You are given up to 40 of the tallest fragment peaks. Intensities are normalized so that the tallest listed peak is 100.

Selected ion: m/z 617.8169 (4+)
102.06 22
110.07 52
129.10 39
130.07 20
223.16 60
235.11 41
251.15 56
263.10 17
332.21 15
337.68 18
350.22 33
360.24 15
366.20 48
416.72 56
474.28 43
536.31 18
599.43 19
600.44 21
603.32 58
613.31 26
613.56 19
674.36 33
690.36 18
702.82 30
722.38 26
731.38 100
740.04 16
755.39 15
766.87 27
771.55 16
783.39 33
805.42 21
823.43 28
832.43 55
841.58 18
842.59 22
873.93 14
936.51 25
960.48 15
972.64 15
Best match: HIVWWTLKDEAEGATGAENGRK
Confidence: confident
Modifications: none
Chemical formula: C109H166N32O34
Theoretical neutral mass: 2467.2244 Da
Precursor mass error: +5.7 ppm
Backbone bonds with an ion: 15 of 21
Protein match: Stress-response A/B barrel domain-containing protein (DVU_3118, Q726I9)
Protein positions: 4-25
Taxon: Nitratidesulfovibrio vulgaris
Ions assigned:
- immonium E, 102.06
- immonium H, 110.07
- y1-H2O+, 129.10
- a2+, 223.16
- b2+, 251.15
- b3-H2O+, 332.21
- y6++, 337.68
- b3+, 350.22
- y3+, 360.24
- y7++, 366.20
- y8++, 416.72
- y4+, 474.28
- y5+, 603.32
- parent-H2O++++, 613.31
- parent-NH3++++, 613.56
- y6+, 674.36
- b11++, 690.36
- y14++, 702.82
- b5+, 722.38
- y7+, 731.38
- y20+++, 740.04
- y15++, 766.87
- b13++, 783.39
- b6-H2O+, 805.42
- b6+, 823.43
- y8+, 832.43
- y17++, 873.93
- b7+, 936.51
- y10+, 960.48

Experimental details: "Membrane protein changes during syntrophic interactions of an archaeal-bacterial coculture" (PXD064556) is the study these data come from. The study covers Nitratidesulfovibrio vulgaris str. Hildenborough and Methanococcus maripaludis S2. Sample conditions: material: whole cells; medium: CCMA medium, anaerobic, 37 °C; time: stationary phase. Peptides were generated by digestion with trypsin. Precursors were fragmented using HCD; instrument: Orbitrap Exploris 480.